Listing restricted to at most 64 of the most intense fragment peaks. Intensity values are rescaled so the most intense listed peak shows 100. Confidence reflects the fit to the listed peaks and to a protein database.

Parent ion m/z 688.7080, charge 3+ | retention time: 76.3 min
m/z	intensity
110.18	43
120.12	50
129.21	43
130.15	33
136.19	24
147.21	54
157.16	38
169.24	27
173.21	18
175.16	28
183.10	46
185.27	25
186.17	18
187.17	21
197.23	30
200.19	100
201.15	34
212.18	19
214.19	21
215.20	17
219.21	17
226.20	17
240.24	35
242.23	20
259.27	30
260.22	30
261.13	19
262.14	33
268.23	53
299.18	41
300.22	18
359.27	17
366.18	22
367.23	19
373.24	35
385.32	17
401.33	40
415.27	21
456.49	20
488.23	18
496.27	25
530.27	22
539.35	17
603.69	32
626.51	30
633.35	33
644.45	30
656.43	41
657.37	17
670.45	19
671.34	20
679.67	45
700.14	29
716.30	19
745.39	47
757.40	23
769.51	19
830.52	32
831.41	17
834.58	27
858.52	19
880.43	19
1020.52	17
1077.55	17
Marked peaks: 147.21 is y1 +K, 260.22 is y2 +I, 373.24 is y3 +L, 187.17 is y3^2+, 488.23 is y4 +D, 644.45 is y6 +GV, 745.39 is y7 +T, 858.52 is y8 +I, 716.30 is y13^2+, 268.23 is b2 +(+26)-IQ, 496.27 is b4 +VE, 633.35 is b5 +H, 366.18 is b6^2+ +P, 415.27 is b7^2+ +V, 530.27 is b9^2+ +TE, 603.69 is b10^2+ +M(ox), 129.21 is y1-18, 242.23 is y2-18, 240.24 is a2, 110.18 is imm. H
Rank 1: (+26)-IQVEHPVTEM(ox)ITGVDLIK (high)
Calculated mass: 2063.0973 Da
Explained intensity: 34%
Backbone bonds with an ion: 13 of 17
Observed mass: 2063.102 Da
Stretches of unproven order: I1-Q2, V3-E4, T8-E9, G13-V14

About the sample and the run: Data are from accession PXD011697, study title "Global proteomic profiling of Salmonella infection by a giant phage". The sample under study is from Salmonella phage SPN3US. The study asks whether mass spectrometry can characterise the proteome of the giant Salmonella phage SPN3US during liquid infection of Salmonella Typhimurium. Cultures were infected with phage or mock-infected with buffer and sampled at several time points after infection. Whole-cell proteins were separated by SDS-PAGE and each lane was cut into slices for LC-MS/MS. Proteolytic enzyme: trypsin. Instrument for these spectra: Orbitrap Fusion Lumos. MS2 resolution: low (0.5 m/z tolerance).